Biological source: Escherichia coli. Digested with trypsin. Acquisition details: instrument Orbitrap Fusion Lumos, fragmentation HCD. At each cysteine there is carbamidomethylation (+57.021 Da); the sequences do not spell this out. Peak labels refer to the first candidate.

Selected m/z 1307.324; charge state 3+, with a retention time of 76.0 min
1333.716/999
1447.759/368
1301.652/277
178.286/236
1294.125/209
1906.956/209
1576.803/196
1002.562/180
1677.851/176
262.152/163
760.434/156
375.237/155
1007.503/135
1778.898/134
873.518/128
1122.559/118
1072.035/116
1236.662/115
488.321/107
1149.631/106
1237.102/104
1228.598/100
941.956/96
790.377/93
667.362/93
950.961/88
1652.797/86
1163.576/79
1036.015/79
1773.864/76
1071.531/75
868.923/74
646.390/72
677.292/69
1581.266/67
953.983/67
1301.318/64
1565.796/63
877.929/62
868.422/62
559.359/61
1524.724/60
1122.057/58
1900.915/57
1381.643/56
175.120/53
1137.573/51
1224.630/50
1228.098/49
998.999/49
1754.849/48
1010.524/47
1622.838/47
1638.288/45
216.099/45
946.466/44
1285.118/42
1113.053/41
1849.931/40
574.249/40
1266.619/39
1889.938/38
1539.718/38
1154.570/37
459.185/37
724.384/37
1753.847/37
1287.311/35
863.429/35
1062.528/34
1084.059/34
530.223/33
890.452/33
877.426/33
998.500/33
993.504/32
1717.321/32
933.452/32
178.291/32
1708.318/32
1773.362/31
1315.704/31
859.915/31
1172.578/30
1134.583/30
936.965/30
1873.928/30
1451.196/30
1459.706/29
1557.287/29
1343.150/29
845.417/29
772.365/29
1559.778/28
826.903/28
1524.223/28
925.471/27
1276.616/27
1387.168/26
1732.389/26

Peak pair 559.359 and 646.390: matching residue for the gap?
The distance between the peaks is 87.031, which fits the residue mass of serine (S), 87.032.

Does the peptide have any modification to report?
Nope.

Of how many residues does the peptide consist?
Peptide length = 36 residues.

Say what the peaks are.
175.12 (y1), 216.10 (b2), 262.15 (y2), 375.24 (y3), 459.19 (b4), 488.32 (y4), 530.22 (b5), 559.36 (y5), 646.39 (y6), 667.36 (y12++), 677.29 (b6), 724.38 (y13++), 760.43 (y7), 772.37 (b7-H2O), 790.38 (b7), 826.90 (b15++), 868.42 (b16-H2O++), 868.92 (b16-H2O++ M+1), 873.52 (y8), 877.43 (b16++), 877.93 (b16++ M+1), 925.47 (y17++), 941.96 (b17-H2O++), 950.96 (b17++), 953.98 (y18++), 998.50 (b18-H2O++), 999.00 (b18-NH3++), 1002.56 (y9), 1007.50 (b18++), 1010.52 (y19++), 1036.02 (b19++), 1062.53 (b20-H2O++), 1071.53 (b20++), 1072.04 (b20++ M+1), 1084.06 (y20++), 1113.05 (b21-H2O++), 1122.06 (b21++), 1122.56 (b21++ M+1), 1134.58 (y21++), 1137.57 (b10), 1149.63 (y10), 1163.58 (b22-H2O++), 1172.58 (b22++), 1228.10 (b23-H2O++), 1228.60 (b23-NH3++), 1236.66 (y11), 1237.10 (b23++), 1266.62 (b11), 1285.12 (b24-H2O++), 1294.13 (b24++), 1301.32 (parent-H2O+++), 1301.65 (parent-NH3+++), 1315.70 (y12-H2O), 1333.72 (y12), 1381.64 (b12), 1447.76 (y13), 1451.20 (b27-NH3++), 1459.71 (b27++), 1524.22 (b28++), 1524.72 (b28++ M+1), 1539.72 (b14), 1557.29 (y29-NH3++), 1559.78 (y14-NH3), 1565.80 (y29++), 1576.80 (y14), 1652.80 (b15), 1677.85 (y15), 1708.32 (b32-NH3++), 1753.85 (b16), 1754.85 (b16 M+1), 1773.36 (b33++), 1773.86 (b33++ M+1), 1778.90 (y16), 1849.93 (y17), 1889.94 (y18-NH3), 1900.92 (b17), 1906.96 (y18)

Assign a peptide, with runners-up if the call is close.
SQQDAFLPHIEDGTITFIGATTENPSFELNSALLSR (confidence 99%)

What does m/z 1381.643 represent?
The annotation at m/z 1381.643 is b12, which stands for the first 12 residues (SQQDAFLPHIED), charge 1+.